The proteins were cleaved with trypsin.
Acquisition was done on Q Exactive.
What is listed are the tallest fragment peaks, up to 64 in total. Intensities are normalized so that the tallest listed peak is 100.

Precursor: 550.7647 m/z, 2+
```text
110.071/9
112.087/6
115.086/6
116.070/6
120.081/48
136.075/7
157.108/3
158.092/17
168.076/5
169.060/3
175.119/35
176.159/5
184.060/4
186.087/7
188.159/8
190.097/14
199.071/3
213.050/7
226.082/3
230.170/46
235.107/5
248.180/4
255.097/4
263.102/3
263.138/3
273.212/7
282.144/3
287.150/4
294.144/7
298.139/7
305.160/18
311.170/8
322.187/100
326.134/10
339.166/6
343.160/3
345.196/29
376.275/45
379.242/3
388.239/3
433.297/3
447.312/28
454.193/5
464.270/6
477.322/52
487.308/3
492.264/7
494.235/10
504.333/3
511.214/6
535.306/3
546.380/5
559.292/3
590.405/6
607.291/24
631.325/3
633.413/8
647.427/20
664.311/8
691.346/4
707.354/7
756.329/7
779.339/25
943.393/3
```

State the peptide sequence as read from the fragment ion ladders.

Given a precursor m/z of 550.7647 and a charge of 2+, the neutral mass equals 1099.515 Da.

Series: y; read from: C-terminus; start: water plus a proton (19.018):
y1 175.119: +156.101 = R
y2 322.187: +147.068 = F
y4 494.235: +172.048 = a gap (could be D + G, in either order)
y6 756.329: +262.094 = a gap (could be D + F, or M + M, in either order)
Last y ion to MH+: 344.19 = D with the terminal +229.16

b series, read from the N-terminus, beginning at a proton (1.007):
b1 345.196: +344.189 = D with the terminal +229.16
b2 492.264: +147.068 = F
b3 607.291: +115.027 = perhaps D
b4 664.311: +57.020 = G
b5 779.339: +115.028 = D
MH+ - H2O - last b ion: 303.17 = a gap (could be F + R, in either order)

These steps get as far as (+229.16)-DF<115.027>GDFR, leaving the gaps open.

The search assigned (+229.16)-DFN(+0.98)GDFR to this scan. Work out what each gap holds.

N(+0.98) accounts for the 115.027 gap (calc. 115.027).
Total: 1099.514 Da calculated, 1099.515 Da from the precursor.

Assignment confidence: almost certain, 99%
Fragment annotation: y2+ = 322.187 | immonium F = 120.081 | tag ion = 230.170 | y1+ = 175.119 | b1+ = 345.196 | b5+ = 779.339 | b3+ = 607.291 | y2-NH3+ = 305.160 | y1-NH3+ = 158.092 | y4+ = 494.235 | b4+ = 664.311 | b2+ = 492.264 | y6+ = 756.329 | a2+ = 464.270 | immonium R-NH3 = 112.087 | internal FN(+0.98)-CO = 235.107 | internal FN(+0.98) = 263.102 | y1-H2O+ = 157.108